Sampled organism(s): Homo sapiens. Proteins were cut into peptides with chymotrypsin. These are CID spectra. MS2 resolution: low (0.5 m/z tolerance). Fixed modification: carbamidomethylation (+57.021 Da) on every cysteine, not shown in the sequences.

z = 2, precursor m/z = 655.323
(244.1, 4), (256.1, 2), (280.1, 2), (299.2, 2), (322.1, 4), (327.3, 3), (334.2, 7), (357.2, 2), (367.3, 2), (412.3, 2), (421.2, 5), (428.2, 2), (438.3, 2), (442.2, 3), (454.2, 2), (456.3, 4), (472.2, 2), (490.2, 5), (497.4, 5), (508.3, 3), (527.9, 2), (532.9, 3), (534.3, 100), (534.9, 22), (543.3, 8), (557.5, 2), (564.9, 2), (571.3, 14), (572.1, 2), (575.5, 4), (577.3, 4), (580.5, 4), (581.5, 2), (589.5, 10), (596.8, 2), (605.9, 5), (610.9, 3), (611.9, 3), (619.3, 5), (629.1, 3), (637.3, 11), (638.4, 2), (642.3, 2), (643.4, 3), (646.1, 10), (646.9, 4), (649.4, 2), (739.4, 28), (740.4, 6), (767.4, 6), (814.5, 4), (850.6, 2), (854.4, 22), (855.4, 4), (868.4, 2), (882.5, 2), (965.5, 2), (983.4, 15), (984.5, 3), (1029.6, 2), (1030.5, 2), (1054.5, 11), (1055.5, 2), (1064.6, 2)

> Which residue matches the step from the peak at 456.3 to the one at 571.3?
Measured gap 115.0 versus residue mass 115.0: a match to aspartate (D).

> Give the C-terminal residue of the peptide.
A = alanine.

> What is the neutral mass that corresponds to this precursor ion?
A neutral mass of 1308.631 Da follows from (m/z − 1.00728) × 2.

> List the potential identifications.
VGVAEDPVTGSAHA
Conf.: 99%

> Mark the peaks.
299.2 a_4
327.3 b_4
428.2 a_5
438.3 b_5-H2O
442.2 y_5
456.3 b_5
571.3 b_6
572.1 b_6 iso1
577.3 y_12++
605.9 y_13++
646.1 precursor-H2O++
739.4 y_8
740.4 y_8 iso1
767.4 b_8
854.4 y_9
855.4 y_9 iso1
868.4 b_9
965.5 y_10-H2O
983.4 y_10
1054.5 y_11

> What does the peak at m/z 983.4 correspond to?
m/z 983.4 is due to y_10, that is, the last 10 residues (EDPVTGSAHA), charge 1+.